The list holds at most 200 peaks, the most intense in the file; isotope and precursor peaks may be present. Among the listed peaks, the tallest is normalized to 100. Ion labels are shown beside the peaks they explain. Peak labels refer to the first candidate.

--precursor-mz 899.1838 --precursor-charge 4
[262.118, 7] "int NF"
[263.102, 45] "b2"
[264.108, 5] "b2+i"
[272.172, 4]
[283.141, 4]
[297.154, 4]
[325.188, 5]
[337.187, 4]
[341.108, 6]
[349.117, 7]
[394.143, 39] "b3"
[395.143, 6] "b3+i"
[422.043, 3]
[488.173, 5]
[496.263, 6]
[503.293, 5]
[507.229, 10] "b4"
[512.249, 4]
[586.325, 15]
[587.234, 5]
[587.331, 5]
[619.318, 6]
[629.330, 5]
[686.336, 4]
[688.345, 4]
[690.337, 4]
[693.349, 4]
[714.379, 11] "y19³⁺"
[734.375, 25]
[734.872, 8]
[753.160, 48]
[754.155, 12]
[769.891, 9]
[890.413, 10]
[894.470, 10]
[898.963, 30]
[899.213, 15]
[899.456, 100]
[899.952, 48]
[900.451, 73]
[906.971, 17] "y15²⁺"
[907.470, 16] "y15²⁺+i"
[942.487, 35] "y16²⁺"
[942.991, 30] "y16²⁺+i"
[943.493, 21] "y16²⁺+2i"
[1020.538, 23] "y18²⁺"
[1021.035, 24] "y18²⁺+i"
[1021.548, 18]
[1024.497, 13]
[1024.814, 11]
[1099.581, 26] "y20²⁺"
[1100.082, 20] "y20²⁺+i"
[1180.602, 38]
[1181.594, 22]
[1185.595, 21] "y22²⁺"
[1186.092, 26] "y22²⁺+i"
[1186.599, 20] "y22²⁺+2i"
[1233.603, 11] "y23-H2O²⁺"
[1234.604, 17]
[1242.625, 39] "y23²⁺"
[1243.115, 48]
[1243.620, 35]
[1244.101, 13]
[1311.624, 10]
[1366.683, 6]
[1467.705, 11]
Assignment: DFMIQGGDFVNGDGTGVASIYRGPFADENFKLR [0.90]
PTMs: none; Molecular formula: C160H237N43O50S; Theoretical neutral mass: 3592.7045 Da; Error: +0.4 ppm

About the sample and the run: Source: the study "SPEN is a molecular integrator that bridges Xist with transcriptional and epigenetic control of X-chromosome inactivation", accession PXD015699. The sample derives from Mus musculus. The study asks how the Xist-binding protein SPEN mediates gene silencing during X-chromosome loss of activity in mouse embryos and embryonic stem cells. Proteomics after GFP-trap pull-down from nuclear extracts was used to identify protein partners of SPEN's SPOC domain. Experimental condition: material: nuclear extract; extract: GFP-trap immunoprecipitate. Enzymatic digestion was performed using trypsin. Run on Q Exactive HF-X, fragmented with HCD.